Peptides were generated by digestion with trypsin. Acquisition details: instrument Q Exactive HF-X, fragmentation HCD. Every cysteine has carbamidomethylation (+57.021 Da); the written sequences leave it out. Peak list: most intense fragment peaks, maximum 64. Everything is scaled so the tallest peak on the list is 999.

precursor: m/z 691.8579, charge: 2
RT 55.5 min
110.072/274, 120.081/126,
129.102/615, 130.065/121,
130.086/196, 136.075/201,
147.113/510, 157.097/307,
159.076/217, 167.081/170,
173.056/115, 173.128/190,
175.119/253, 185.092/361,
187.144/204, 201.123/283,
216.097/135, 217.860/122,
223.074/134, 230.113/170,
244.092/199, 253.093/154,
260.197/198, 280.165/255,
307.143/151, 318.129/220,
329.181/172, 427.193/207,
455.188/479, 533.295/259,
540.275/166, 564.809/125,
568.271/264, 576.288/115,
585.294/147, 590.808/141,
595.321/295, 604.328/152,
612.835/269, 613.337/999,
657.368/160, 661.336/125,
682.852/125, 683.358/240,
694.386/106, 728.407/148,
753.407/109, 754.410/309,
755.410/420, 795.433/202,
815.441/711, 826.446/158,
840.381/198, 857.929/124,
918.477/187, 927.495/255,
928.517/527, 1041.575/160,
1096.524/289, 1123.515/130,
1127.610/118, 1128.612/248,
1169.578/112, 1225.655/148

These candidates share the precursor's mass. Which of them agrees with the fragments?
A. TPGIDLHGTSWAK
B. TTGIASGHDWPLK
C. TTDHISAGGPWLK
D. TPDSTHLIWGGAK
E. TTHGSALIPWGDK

Option: C; peptide: TTDHISAGGPWLK. b and y ions that find a matching peak: 1 for A, 5 for B, 13 for C, 1 for D and 2 for E.

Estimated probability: 0.99
Peaks accounted for: 110.072 is imm. H; 129.102 is y1-H2O+; 130.086 is y1-NH3+; 147.113 is y1+; 185.092 is b2-H2O+; 216.097 is SAG internal; 260.197 is y2+; 318.129 is b3+; 329.181 is ISAG internal; 427.193 is a4+; 455.188 is b4+; 533.295 is y10++; 540.275 is a5+; 568.271 is b5+; 590.808 is y11++; 657.368 is y6+; 682.852 is p-H2O++; 728.407 is y7+; 815.441 is y8+; 840.381 is b9+; 928.517 is y9+; 1123.515 is b11+